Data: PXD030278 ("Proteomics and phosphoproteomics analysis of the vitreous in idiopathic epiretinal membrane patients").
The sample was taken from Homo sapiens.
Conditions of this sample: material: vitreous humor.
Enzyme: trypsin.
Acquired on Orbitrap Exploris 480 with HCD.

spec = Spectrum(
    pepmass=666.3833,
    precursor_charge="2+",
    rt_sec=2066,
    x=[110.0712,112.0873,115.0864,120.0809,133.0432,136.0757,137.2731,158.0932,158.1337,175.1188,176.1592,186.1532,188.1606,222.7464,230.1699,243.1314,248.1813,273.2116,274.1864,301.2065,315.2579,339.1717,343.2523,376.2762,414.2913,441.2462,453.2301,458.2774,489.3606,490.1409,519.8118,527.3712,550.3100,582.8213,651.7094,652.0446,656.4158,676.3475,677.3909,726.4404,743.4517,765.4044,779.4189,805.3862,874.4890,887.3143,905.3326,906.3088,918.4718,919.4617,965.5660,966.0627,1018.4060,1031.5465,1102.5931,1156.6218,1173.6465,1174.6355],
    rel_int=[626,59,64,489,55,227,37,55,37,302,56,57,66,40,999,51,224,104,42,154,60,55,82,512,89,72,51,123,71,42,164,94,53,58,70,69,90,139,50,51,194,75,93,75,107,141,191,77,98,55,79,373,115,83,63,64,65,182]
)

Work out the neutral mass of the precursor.
It is 1330.752 Da, since (m/z − 1.00728) × 2 gives that value.

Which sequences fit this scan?
[TMT6plex]-ALLESMPSVR
Reliability: 0.99

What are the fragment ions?
112.0873: imm(R-NH3); 158.0932: y1-NH3; 175.1188: y1; 230.1699: whole tag; 273.2116: a1; 274.1864: y2; 301.2065: b1; 414.2913: b2; 441.2462: y4-NH3; 458.2774: y4; 527.3712: b3; 656.4158: b4; 676.3475: y6; 743.4517: b5; 805.3862: y7; 874.4890: b6; 918.4718: y8; 1031.5465: y9

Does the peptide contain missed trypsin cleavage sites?
Missed cleavages: none.

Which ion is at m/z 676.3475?
Peak at m/z 676.3475, assigned y6: the last 6 residues (SMPSVR), charge 1+.

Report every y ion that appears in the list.
y1, y2, y4, y6, y7, y8 and y9.

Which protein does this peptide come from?
Leucine-rich repeat and transmembrane domain-containing protein 1 (LRTM1, Q9HBL6), residues 164 to 173.